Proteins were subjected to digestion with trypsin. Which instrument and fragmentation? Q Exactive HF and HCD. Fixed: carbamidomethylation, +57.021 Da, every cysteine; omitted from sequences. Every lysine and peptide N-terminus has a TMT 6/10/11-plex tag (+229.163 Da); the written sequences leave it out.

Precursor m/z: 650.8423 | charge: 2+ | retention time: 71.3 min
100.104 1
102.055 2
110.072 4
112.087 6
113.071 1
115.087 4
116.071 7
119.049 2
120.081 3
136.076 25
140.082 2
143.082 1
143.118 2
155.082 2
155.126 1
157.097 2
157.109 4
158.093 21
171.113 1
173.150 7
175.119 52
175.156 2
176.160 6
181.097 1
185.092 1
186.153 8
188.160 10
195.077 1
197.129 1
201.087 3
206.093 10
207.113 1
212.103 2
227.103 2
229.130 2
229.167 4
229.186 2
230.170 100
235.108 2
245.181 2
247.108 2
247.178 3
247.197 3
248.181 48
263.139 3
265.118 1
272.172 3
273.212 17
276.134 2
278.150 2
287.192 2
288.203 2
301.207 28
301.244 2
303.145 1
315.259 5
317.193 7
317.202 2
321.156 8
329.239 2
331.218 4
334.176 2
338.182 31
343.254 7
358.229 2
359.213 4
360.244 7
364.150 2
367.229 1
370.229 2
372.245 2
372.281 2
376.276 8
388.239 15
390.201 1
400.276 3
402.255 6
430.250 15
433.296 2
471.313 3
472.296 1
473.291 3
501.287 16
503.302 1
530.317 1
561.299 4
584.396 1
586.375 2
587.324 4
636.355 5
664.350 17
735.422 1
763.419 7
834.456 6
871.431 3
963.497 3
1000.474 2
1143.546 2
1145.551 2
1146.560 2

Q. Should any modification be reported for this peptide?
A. Negative.

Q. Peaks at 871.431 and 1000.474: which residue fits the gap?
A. The spacing of 129.043 matches glutamate (E), whose residue mass is 129.043.

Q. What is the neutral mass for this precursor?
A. The neutral mass is 1299.670 Da, from (m/z − 1.00728) × 2.

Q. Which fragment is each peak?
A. y1 +R = 175.119, y2 +Y = 338.182, y7 = 871.431, y8 +E = 1000.474, b1 +A = 301.207, b2 +E = 430.250, b3 +A = 501.287, b4 +Y = 664.350, b5 +V = 763.419, b6 +A = 834.456, b7 +E = 963.497, y1-H2O = 157.109, y1-NH3 = 158.093, y2-NH3 = 321.156, a1 = 273.212, a2 = 402.255, a3 = 473.291, a4 = 636.355, a5 = 735.422, internal-AYV = 334.176, internal-EAY = 364.150, imm. E = 102.055, imm. R-NH3 = 112.087, imm. Y = 136.076, tag ion = 230.170

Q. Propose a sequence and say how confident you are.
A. {"AEAYVAEYR": "99%"}

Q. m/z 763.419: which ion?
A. m/z: 763.419 | Ion: b5 | Description: the first 5 residues (AEAYV), charge 1+

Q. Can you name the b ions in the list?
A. b1, b2, b3, b4, b5, b6 and b7.

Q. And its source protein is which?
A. 60S ribosomal protein L7 (EMIHUDRAFT_433254, R1BP93), residues 44 to 52.

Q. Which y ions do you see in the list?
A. y1, y2, y7 and y8.